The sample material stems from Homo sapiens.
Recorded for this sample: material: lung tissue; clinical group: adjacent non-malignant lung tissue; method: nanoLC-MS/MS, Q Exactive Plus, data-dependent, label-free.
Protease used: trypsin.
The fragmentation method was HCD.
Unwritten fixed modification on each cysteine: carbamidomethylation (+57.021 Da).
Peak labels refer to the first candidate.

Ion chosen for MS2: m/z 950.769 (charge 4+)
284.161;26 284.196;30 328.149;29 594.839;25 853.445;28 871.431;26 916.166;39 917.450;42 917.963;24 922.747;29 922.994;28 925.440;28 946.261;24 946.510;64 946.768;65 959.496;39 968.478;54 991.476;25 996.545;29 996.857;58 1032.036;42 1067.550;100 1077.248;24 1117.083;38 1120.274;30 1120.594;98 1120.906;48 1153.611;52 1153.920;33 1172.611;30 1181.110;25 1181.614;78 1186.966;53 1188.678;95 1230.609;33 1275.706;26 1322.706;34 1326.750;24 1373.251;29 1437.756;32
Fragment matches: 917.450 is y_16++; 1032.036 is y_18++ +TK; 1067.550 is y_19++ +A; 1117.083 is y_20++ +V; 1181.110 is y_21++ +Q; 1322.706 is y_24++ +GLI; 1373.251 is y_25++ +T; 1437.756 is y_26++ +E; 996.545 is y_27+++ +L; 1077.248 is y_29+++ +EL; 1120.274 is y_30+++ +E; 1186.966 is y_32+++ +TV; 1326.750 is b_12; 1172.611 is y_21-NH3++; 946.261 is parent-H2O++++; 946.510 is parent-NH3++++; 284.196 is internal-GLI; 946.768 is parent-NH3++++ isotope
Possible identities: {"LKTVEELLETGLIQVATKEEELNAIRTENSSLTK": "90%"}
Molecular formula: C164H283N43O59 | Explained intensity: 44% | Cleavages seen: 13 of 33 | Species: Homo sapiens | Residues the ladder does not order: L1-K2, T3-V4, E6-L7, G11-L12, T17-K18, E19-K34